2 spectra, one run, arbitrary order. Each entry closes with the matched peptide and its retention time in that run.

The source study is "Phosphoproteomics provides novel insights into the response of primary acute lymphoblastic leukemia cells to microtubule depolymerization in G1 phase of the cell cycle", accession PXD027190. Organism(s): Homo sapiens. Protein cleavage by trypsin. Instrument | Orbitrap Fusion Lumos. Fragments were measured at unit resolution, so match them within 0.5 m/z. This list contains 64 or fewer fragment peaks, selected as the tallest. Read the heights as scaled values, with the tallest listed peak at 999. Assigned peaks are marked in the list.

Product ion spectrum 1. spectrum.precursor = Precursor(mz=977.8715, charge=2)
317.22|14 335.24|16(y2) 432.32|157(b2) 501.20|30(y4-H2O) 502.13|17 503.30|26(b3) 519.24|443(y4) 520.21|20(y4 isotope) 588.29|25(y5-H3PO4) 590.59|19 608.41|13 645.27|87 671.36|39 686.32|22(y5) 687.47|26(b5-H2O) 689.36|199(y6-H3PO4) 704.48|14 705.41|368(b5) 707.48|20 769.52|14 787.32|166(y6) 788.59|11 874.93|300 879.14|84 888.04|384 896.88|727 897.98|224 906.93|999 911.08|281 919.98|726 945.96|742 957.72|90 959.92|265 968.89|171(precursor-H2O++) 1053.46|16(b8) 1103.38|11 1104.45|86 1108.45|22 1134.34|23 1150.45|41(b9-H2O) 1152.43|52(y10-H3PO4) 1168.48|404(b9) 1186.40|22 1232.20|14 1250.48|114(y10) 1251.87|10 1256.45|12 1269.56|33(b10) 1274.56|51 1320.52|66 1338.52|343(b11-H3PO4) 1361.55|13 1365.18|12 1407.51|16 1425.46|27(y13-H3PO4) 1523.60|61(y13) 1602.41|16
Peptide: (+229.16)-SDASDM(+15.99)NSDTS(+79.97)PSC(+57.02)R - 0.98
Eluted at 11.9 min

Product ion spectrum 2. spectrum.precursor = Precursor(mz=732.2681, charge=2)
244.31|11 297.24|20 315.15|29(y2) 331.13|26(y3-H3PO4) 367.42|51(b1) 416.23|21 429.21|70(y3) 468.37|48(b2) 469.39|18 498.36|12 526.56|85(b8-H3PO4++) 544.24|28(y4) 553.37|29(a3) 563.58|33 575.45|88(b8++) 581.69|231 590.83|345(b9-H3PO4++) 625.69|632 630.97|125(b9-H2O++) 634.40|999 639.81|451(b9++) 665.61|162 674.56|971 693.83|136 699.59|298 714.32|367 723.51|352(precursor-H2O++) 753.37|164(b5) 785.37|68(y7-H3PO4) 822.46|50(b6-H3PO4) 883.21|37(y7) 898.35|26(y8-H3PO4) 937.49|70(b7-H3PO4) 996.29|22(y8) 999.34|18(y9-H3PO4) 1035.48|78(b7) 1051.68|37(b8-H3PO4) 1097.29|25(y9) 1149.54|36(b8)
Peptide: (+229.16)-HTLGDS(+79.97)DNES(+79.97) - 0.99
Eluted at 17.1 min